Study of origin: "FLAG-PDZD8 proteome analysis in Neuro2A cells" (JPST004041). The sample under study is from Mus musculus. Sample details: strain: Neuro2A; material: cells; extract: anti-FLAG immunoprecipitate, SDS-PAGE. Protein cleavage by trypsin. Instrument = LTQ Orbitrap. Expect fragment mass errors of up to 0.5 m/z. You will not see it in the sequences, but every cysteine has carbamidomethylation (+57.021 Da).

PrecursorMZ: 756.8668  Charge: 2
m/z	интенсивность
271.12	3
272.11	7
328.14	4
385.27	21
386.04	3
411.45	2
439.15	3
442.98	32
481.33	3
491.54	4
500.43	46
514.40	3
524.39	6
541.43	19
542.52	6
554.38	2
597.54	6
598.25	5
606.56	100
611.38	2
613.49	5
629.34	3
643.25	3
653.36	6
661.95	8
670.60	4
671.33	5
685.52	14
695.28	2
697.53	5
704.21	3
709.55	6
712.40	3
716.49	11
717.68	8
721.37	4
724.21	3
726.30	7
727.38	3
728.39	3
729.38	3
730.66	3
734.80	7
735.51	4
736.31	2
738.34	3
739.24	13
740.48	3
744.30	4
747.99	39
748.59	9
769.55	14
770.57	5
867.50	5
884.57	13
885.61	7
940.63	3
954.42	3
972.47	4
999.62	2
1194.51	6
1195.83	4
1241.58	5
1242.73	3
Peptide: ATEPDDDVELRPR
Match confidence: 99%
Calculated monoisotopic mass: 1511.7216 Da
Error: -1.7 ppm
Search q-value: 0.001
Protein: Eukaryotic translation initiation factor 2-alpha kinase 3 (Eif2ak3, Q9Z2B5)
Species: Mus musculus
Precursor neutral mass: 1511.719 Da
Residues whose order the peaks leave open: A1-E3, P4-D5, L10-R11, P12-R13
Interpreted peaks: 606.56 is y10^2; 500.43 is y8^2; 747.99 is parent-H2O^2; 442.98 is y7^2; 385.27 is y6^2; 541.43 is y4; 769.55 is y6; 884.57 is y7; 661.95 is y11-H2O^2; 726.30 is b7-H2O; 272.11 is y2; 885.61 is y7+i; 653.36 is y5-NH3; 524.39 is y4-NH3; 542.52 is y4+i; 1241.58 is b11; 867.50 is y7-NH3; 770.57 is y6+i; 972.47 is b9; 744.30 is b7; 670.60 is y5; 727.38 is b7-H2O+i; 954.42 is b9-H2O; 514.40 is b5; 1242.73 is b11+i; 629.34 is b6; 611.38 is b6-H2O; 999.62 is y8